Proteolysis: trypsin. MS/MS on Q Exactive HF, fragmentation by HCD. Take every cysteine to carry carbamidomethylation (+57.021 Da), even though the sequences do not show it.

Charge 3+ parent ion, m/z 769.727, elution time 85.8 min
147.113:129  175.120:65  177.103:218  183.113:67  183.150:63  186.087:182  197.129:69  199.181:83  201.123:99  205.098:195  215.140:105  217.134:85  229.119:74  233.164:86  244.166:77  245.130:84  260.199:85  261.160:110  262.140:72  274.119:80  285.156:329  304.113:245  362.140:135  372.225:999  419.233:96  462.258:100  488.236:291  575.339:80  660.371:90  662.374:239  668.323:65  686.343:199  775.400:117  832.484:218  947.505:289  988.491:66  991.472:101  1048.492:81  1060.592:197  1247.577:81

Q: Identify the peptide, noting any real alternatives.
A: LRGWFDSEGQALDGISISDLK
Estimated confidence: 0.99
Other candidates: -

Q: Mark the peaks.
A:
947.505	y9
662.374	y6
832.484	y8
1060.592	y10
147.113	y1
775.400	b6
991.472	b8
462.258	y4
660.371	b5
260.199	y2
1247.577	b11
1048.492	b9
575.339	y5

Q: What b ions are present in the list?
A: b5, b6, b8, b9 and b11.